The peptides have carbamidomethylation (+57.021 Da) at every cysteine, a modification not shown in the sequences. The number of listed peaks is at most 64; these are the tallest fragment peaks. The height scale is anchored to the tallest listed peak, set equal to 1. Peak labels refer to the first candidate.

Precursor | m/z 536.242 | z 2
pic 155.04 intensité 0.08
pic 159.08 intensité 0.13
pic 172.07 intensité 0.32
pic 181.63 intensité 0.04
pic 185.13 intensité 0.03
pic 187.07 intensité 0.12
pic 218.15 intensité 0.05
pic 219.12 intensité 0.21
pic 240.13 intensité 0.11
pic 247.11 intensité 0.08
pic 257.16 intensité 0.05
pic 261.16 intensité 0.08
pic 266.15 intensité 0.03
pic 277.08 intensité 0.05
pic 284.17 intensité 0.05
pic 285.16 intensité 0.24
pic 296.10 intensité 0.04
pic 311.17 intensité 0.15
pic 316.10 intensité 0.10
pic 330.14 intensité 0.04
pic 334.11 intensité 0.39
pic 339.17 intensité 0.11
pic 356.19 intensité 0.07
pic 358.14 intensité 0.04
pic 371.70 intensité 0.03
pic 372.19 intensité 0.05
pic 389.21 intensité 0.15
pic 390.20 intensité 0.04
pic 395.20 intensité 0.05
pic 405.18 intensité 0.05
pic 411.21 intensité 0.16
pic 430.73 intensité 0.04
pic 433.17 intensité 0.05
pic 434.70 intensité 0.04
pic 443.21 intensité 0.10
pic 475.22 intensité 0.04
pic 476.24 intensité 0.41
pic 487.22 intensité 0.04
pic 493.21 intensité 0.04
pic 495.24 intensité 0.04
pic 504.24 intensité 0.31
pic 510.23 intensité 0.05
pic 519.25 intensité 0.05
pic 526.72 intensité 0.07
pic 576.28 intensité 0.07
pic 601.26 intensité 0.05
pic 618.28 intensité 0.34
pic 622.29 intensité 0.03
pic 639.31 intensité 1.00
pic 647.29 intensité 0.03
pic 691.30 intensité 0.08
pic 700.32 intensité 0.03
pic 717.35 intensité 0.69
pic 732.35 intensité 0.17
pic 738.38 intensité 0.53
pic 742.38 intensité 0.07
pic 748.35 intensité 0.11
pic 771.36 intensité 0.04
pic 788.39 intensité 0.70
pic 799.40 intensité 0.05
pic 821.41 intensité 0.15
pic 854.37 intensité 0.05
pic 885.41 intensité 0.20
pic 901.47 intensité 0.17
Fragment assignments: 159.08 a2 | 187.07 b2 | 218.15 y2 | 316.10 b3-H2O | 330.14 internal SGNA | 334.11 b3 | 372.19 y4-NH3 | 389.21 y4 | 405.18 a4 | 411.21 y8-CH4SO²⁺ | 433.17 b4 | 434.70 y8-NH3²⁺ | 443.21 y8²⁺ | 476.24 y5 | 504.24 prec-CH4SO²⁺ | 639.31 y6 | 738.38 y7 | 821.41 y8-CH4SO | 885.41 y8
Best candidate: GEM[Oxidation]VYSGNAK
Estimated confidence: 0.99
Molecular formula: C44H70N12O17S | Monoisotopic mass: 1070.4703 Da | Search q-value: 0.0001 | From protein: Probable ATP-dependent permease (ADP1, P25371) | Taxon: Saccharomyces cerevisiae | Precursor neutral mass: 1070.469 Da

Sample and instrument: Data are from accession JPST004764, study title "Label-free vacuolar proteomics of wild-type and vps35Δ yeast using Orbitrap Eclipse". Species sampled: Saccharomyces cerevisiae. The proteins had been digested by trypsin. Fragmentation was carried out by HCD, with Orbitrap Eclipse as the instrument.